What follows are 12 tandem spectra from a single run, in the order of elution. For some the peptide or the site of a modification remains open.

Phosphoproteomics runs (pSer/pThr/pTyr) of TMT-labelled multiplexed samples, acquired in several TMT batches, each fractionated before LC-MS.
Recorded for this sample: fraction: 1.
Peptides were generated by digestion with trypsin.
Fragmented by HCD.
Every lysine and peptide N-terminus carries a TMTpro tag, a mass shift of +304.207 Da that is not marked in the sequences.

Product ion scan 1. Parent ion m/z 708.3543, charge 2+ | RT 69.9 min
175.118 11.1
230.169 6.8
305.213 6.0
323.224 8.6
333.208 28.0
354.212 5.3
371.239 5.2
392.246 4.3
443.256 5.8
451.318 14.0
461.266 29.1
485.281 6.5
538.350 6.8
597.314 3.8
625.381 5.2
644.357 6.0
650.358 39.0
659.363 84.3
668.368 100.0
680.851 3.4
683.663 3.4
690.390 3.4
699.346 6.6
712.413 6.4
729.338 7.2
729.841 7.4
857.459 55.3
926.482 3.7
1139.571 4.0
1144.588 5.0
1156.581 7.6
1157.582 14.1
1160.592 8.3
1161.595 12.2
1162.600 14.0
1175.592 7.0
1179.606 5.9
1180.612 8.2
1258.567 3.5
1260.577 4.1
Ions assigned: 175.118 [y1]; 371.239 [y3]; 485.281 [y4]; 857.459 [y7]; 392.246 [b1]; 354.212 [y3-NH3]; 926.482 [y8-H3PO4]; 461.266 [b2-H3PO4]; 659.363 [parent-H3PO4(2+)]; 699.346 [parent-H2O(2+)]; 305.213 [intact tag]
Matches:
1. SS[Phospho]PFQNPVR | very strong, 99%
Modified residues: phosphorylation on S2
Intensity explained: 38%
Measured neutral mass: 1414.694 Da

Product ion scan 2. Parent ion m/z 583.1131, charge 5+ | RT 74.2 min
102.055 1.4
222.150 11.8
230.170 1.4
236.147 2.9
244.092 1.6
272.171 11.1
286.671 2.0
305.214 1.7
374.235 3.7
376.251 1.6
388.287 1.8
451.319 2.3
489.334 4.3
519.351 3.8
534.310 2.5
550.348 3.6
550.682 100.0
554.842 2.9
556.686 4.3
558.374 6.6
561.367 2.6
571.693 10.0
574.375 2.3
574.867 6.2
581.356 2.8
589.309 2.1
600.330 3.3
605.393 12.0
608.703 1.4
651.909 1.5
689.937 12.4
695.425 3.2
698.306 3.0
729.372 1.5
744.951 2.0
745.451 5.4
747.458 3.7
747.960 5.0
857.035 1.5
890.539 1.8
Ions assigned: 451.319 [y1]; 605.393 [y3]; 519.351 [y4(2+)]; 651.909 [y6(2+)]; 695.425 [y7(2+)]; 857.035 [y10(2+)]; 571.693 [y10(3+)]; 698.306 [b3]; 574.867 [y5-NH3(2+)]; 600.330 [b3-H3PO4]; 729.372 [b4-H3PO4]; 102.055 [imm(E)]; 305.214 [intact tag]
Matches:
1. S[Phospho]PEEDQEPIISHQKPGK | very strong, 98%
Modified residues: phosphorylation on S1
Intensity explained: 20%
Measured neutral mass: 2910.529 Da

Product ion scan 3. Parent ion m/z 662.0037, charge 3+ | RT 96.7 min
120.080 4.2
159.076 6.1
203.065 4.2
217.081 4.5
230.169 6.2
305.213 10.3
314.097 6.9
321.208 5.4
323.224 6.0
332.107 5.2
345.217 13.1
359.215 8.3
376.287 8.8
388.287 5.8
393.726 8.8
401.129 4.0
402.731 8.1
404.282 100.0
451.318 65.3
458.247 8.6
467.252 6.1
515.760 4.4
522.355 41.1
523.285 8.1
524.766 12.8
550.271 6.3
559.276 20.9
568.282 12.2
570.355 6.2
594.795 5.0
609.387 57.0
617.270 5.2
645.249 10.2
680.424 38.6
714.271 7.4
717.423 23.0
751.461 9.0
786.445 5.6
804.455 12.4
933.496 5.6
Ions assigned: 451.318 [y1]; 522.355 [y2]; 609.387 [y3]; 680.424 [y4]; 751.461 [y5]; 404.282 [b1]; 570.355 [b3-H3PO4]; 717.423 [b4-H3PO4]; 804.455 [b5-H3PO4]; 933.496 [b6-H3PO4]; 376.287 [a1]; 159.076 [int(SA)]; 203.065 [int(DS)]; 217.081 [int(SE)]; 314.097 [int(SED-H2O)]; 332.107 [int(SED)]; 120.080 [imm(F)]; 305.213 [intact tag]
Matches:
1. VPS[Phospho]FSEDSAASAK | strong, 95%
Modified residues: phosphorylation on S3
Intensity explained: 70%
Measured neutral mass: 1982.989 Da

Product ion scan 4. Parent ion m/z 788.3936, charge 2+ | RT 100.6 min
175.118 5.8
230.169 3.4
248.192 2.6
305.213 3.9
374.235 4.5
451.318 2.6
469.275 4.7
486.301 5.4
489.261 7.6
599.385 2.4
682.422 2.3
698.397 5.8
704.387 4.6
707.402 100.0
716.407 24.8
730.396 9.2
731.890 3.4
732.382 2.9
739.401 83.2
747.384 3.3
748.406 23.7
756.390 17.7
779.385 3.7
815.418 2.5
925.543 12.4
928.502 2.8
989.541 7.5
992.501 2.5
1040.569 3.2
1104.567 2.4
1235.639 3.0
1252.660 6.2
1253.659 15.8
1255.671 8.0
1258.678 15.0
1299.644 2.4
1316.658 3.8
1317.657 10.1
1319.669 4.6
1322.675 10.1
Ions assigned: 175.118 [y1]; 486.301 [y4]; 599.385 [y5]; 989.541 [y9]; 1104.567 [y10]; 469.275 [y4-NH3]; 682.422 [y6-CH4SO]; 925.543 [y9-CH4SO]; 1040.569 [y10-CH4SO]; 489.261 [b2-H3PO4]; 732.382 [b5-H3PO4]; 992.501 [b7-H3PO4]; 739.401 [parent-H3PO4(2+)]; 756.390 [parent-CH4SO(2+)]; 779.385 [parent-H2O(2+)]; 305.213 [intact tag]
Matches:
1. S[Phospho]DSGVM[Oxidation]LPTLR | strong, 95%
Modified residues: phosphorylation on S1 and oxidation on M6
Intensity explained: 38%
Measured neutral mass: 1574.773 Da

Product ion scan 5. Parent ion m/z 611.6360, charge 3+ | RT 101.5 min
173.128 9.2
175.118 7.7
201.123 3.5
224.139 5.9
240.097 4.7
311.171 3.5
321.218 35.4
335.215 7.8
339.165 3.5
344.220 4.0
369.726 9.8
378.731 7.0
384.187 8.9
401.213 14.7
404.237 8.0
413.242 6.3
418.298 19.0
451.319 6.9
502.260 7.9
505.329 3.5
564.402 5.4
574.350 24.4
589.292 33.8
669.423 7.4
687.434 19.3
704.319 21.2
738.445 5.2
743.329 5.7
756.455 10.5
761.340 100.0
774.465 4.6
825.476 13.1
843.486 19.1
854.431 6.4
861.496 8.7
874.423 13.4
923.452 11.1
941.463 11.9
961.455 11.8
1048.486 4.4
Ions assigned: 175.118 [y1]; 401.213 [y3]; 502.260 [y4]; 589.292 [y5]; 704.319 [y6]; 761.340 [y7]; 874.423 [y8]; 961.455 [y9]; 1048.486 [y10]; 418.298 [b1]; 505.329 [b2]; 384.187 [y3-NH3]; 743.329 [y7-H2O]; 574.350 [b3-H3PO4]; 687.434 [b4-H3PO4]; 774.465 [b5-H3PO4]; 854.431 [b5-H2O]; 861.496 [b6-H3PO4]; 941.463 [b6-H2O]; 173.128 [int(LS-CO)]; 201.123 [int(LS)]
Matches:
1. LSS[Phospho]LSSLGDSTPER | moderate, 80%
2. LS[Phospho]SLSSLGDSTPER | very weak, 15%
Measured neutral mass: 1831.886 Da

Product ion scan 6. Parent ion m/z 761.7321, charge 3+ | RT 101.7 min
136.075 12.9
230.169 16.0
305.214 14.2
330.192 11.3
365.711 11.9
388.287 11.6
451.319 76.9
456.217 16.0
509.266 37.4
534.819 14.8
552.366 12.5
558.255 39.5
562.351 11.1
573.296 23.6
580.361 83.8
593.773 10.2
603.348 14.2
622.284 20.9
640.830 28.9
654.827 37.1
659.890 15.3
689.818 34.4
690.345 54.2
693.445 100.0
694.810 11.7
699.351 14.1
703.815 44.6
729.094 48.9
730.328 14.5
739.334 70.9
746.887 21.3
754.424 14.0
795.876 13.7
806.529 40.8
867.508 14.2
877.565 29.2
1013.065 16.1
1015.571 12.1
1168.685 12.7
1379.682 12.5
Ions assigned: 451.319 [y1]; 580.361 [y2]; 693.445 [y3]; 806.529 [y4]; 877.565 [y5]; 1168.685 [y8]; 558.255 [b7(2+)]; 593.773 [b8(2+)]; 622.284 [b9(2+)]; 703.815 [b10(2+)]; 739.334 [b11(2+)]; 795.876 [b12(2+)]; 562.351 [y2-H2O]; 330.192 [b3-H3PO4(2+)]; 365.711 [b4-H3PO4(2+)]; 456.217 [b5-H2O(2+)]; 509.266 [b7-H3PO4(2+)]; 573.296 [b9-H3PO4(2+)]; 654.827 [b10-H3PO4(2+)]; 694.810 [b10-H2O(2+)]; 1379.682 [b11-H3PO4]; 690.345 [b11-H3PO4(2+)]; 730.328 [b11-H2O(2+)]; 746.887 [b12-H3PO4(2+)]; 136.075 [imm(Y)]; 305.214 [intact tag]
Matches:
1. RES[Phospho]ATADAGYAILEK | strong, 95%
Modified residues: phosphorylation on S3
Intensity explained: 76%
Measured neutral mass: 2282.174 Da

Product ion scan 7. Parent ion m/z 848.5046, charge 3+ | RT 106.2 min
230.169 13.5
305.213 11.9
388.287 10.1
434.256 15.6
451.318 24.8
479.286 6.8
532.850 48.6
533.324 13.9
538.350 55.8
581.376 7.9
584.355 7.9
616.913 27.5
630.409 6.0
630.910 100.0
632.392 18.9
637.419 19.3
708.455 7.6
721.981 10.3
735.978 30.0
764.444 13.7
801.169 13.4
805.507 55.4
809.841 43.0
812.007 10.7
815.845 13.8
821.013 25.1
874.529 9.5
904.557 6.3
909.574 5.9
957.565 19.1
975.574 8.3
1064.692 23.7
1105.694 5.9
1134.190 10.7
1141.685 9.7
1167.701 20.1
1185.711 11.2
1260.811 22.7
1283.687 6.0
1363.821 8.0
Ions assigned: 451.318 [y1]; 538.350 [y2]; 637.419 [y3]; 708.455 [y4]; 805.507 [y5]; 1283.687 [y9]; 434.256 [b1]; 533.324 [b2]; 632.392 [b3]; 1064.692 [b4]; 532.850 [b4(2+)]; 581.376 [b5(2+)]; 1260.811 [b6]; 630.910 [b6(2+)]; 735.978 [b8(2+)]; 874.529 [y6-H3PO4]; 975.574 [y7-H3PO4]; 1185.711 [y9-H3PO4]; 821.013 [b10-H3PO4(2+)]; 815.845 [parent-H3PO4(3+)]; 305.213 [intact tag]
Matches:
1. EVVKPVPITS[Phospho]PAVSK | strong, 90%
2. EVVKPVPIT[Phospho]SPAVSK | very weak, 5%
Modified residues: phosphorylation on S10
Intensity explained: 68%
Measured neutral mass: 2542.492 Da

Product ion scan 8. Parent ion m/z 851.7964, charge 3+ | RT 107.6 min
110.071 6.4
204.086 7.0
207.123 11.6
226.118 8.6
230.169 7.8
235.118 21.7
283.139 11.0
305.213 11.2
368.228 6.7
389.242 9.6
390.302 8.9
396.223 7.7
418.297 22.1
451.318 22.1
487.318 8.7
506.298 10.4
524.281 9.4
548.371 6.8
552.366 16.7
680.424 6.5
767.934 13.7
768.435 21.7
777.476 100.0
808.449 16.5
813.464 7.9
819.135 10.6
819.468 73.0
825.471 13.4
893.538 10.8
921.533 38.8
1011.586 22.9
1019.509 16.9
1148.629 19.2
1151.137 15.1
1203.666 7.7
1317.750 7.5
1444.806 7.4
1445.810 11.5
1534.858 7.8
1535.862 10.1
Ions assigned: 451.318 [y1]; 552.366 [y2]; 680.424 [y3]; 777.476 [y4]; 389.242 [y4(2+)]; 1011.586 [y6]; 506.298 [y6(2+)]; 1534.858 [y12]; 767.934 [y12(2+)]; 418.297 [b1]; 1019.509 [b6]; 487.318 [b2-H3PO4]; 808.449 [b5-H3PO4]; 921.533 [b6-H3PO4]; 1203.666 [b10-H3PO4]; 1444.806 [b12-H3PO4]; 390.302 [a1]; 819.135 [parent-H3PO4(3+)]; 207.123 [int(PH-CO)]; 226.118 [int(QP)]; 235.118 [int(PH)]; 283.139 [int(PAGG)]; 396.223 [int(GIQP)]; 524.281 [int(PAGGIQ)]; 110.071 [imm(H)]; 305.213 [intact tag]; 768.435 [y12(2+) M+1]; 1445.810 [b12-H3PO4 M+1]; 1535.862 [y12 M+1]
Matches:
1. IS[Phospho]TYGLPAGGIQPHPQTK | moderate, 80%
2. IST[Phospho]YGLPAGGIQPHPQTK | very weak, 15%
Measured neutral mass: 2552.367 Da

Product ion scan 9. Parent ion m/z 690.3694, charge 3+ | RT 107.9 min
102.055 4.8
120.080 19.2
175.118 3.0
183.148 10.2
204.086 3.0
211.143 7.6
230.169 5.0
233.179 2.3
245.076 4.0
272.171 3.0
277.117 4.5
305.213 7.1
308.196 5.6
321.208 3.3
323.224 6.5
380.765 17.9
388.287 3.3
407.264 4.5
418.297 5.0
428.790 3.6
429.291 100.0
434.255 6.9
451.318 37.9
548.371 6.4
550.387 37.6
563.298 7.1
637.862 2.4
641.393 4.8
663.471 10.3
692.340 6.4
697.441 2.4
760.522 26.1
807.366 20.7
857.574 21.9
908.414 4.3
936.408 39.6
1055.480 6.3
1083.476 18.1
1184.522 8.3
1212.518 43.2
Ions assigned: 451.318 [y1]; 550.387 [y2]; 663.471 [y3]; 760.522 [y4]; 380.765 [y4(2+)]; 857.574 [y5]; 429.291 [y5(2+)]; 434.255 [b1]; 563.298 [b2]; 692.340 [b3]; 807.366 [b4]; 936.408 [b5]; 1083.476 [b6]; 1212.518 [b7]; 908.414 [a5]; 1055.480 [a6]; 1184.522 [a7]; 183.148 [int(PI-CO)]; 211.143 [int(PI)]; 245.076 [int(ED)]; 277.117 [int(EF)]; 308.196 [int(PPI)]; 407.264 [int(PPIV)]; 102.055 [imm(E)]; 120.080 [imm(F)]; 305.213 [intact tag]
Matches:
1. EEEDEFEPPIVK | very strong, 99%
Modified residues: only the fixed ones
Intensity explained: 90%
Measured neutral mass: 2068.086 Da
Peptide ends: one end was not made by the enzyme

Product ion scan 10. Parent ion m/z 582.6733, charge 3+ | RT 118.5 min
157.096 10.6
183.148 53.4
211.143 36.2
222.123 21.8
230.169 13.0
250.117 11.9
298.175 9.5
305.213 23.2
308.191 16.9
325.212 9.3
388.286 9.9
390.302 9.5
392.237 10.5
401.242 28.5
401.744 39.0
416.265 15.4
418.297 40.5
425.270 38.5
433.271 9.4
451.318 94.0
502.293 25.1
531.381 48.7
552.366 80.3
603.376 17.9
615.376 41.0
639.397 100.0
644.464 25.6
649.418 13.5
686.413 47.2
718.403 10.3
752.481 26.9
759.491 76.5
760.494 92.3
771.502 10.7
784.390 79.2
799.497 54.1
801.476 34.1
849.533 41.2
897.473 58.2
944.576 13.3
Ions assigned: 451.318 [y1]; 552.366 [y2]; 639.397 [y3]; 752.481 [y4]; 849.533 [y5]; 425.270 [y5(2+)]; 433.271 [b1]; 784.390 [b4]; 897.473 [b5]; 416.265 [y5-H2O(2+)]; 502.293 [b2-H3PO4]; 615.376 [b3-H3PO4]; 686.413 [b4-H3PO4]; 799.497 [b5-H3PO4]; 183.148 [int(LP-CO)]; 211.143 [int(LP)]; 298.175 [int(PLS)]; 305.213 [intact tag]
Matches:
1. QS[Phospho]LALPLSTK | very strong, 99%
Modified residues: phosphorylation on S2
Intensity explained: 60%
Measured neutral mass: 1744.998 Da

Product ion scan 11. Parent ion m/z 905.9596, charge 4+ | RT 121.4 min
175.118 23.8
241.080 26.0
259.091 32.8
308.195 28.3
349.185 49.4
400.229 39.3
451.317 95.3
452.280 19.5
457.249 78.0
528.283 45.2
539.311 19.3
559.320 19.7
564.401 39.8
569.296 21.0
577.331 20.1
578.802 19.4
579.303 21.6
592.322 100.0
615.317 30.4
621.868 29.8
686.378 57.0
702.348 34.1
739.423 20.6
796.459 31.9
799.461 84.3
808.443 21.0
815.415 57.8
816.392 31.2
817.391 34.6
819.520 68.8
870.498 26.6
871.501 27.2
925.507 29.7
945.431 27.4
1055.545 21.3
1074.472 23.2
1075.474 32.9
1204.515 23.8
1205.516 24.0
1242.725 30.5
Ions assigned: 451.317 [y1]; 564.401 [y2]; 819.520 [y5]; 1242.725 [y10]; 621.868 [y10(2+)]; 592.322 [b3]; 815.415 [b6-H3PO4]; 308.195 [int(PPL)]; 577.331 [int(PPLPAT)]
Matches:
1. SAEPGS[Phospho]PGTST[Phospho]PPLPATPPATPPAASPSALK | very weak, 20%
2. SAEPGS[Phospho]PGTSTPPLPAT[Phospho]PPATPPAASPSALK | very weak, 15%
3. SAEPGS[Phospho]PGTS[Phospho]TPPLPATPPATPPAASPSALK | very weak, 5%
4. SAEPGS[Phospho]PGTSTPPLPATPPAT[Phospho]PPAASPSALK | very weak, 5%
Measured neutral mass: 3619.809 Da

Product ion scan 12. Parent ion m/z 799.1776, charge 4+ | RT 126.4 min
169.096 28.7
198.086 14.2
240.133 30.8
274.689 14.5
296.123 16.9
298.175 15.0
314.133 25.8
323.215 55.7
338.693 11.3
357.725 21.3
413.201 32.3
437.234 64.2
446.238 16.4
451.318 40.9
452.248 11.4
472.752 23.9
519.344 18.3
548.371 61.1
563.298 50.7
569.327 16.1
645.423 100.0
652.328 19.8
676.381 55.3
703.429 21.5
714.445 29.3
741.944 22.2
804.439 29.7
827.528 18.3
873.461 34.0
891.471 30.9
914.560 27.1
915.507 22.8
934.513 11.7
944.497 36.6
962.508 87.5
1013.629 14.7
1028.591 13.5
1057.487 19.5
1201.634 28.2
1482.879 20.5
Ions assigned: 451.318 [y1]; 548.371 [y2]; 274.689 [y2(2+)]; 645.423 [y3]; 323.215 [y3(2+)]; 563.298 [b2]; 676.381 [b3]; 804.439 [b4]; 891.471 [b5]; 962.508 [b6]; 1201.634 [b9]; 714.445 [y4-H3PO4]; 357.725 [y4-H3PO4(2+)]; 827.528 [y5-H3PO4]; 914.560 [y6-H3PO4]; 1013.629 [y7-H3PO4]; 1482.879 [y12-H3PO4]; 741.944 [y12-H3PO4(2+)]; 873.461 [b5-H2O]; 944.497 [b6-H2O]; 934.513 [a6]; 169.096 [int(AP)]; 240.133 [int(APA)]; 296.123 [int(PSE-H2O)]; 298.175 [int(PVT)]; 314.133 [int(PSE)]; 413.201 [int(PSEV)]; 569.327 [int(PVTTAV)]
Matches:
1. EELQSAPAAPSEVPVTTAVSLS[Phospho]PPK | very strong, 99%
Modified residues: phosphorylation on S22
Intensity explained: 79%
Measured neutral mass: 3192.681 Da